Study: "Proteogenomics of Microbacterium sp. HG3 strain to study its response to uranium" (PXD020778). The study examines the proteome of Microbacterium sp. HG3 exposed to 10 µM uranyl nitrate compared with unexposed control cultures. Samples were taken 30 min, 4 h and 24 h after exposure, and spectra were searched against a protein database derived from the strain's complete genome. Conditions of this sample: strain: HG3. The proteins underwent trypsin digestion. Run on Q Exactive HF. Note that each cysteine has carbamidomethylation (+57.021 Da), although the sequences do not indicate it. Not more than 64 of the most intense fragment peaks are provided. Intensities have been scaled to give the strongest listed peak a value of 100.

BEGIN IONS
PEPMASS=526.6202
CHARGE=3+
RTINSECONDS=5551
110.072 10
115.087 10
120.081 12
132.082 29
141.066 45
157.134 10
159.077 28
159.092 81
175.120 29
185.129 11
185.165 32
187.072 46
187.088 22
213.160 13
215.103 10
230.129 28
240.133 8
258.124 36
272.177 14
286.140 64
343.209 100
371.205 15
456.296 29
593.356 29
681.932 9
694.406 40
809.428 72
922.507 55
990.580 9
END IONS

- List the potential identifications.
  ADVLAWLDTHIPAR
Match confidence: confident, 99%

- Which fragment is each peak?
  y3 = 343.209, W immonium = 159.092, y7 = 809.428, b3 = 286.140, y8 = 922.507, b2 = 187.072, y6 = 694.406, int AW = 258.124, int VL-CO = 185.165, y5 = 593.356, y1 = 175.120, y4 = 456.296, int AW-CO = 230.129, a2 = 159.077, int VL = 213.160, int LA = 185.129, int LA-CO = 157.134, H immonium = 110.072, int DV = 215.103

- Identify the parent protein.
  Alpha/beta hydrolase (F6W70_01770, A0A4Y4B6I0, Microbacterium maritypicum), residues 270 to 283.